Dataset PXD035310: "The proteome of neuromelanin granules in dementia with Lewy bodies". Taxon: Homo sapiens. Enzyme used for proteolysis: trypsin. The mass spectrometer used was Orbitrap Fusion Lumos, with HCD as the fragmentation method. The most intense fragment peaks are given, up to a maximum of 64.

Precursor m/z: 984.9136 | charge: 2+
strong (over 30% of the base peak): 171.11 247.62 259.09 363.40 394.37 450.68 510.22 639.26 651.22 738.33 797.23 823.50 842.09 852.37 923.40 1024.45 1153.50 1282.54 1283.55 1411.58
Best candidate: AVEEEEEETANVEM[Oxidation]SEK 99%
Mods: oxidation on M14
Formula: C78H125N19O38S
Calculated monoisotopic mass: 1967.8154 Da
Error: -1.4 ppm
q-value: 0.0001
Protein: Microtubule-associated protein 1A (MAP1A, P78559)
Protein positions: 937-953
Species: Homo sapiens
Assignments: 171.11 b2; 259.09 int(EE); 510.22 y4; 639.26 y5; 738.33 y6; 852.37 y7; 923.40 y8; 1024.45 y9; 1153.50 y10; 1282.54 y11; 1283.55 y11 isotope; 1411.58 y12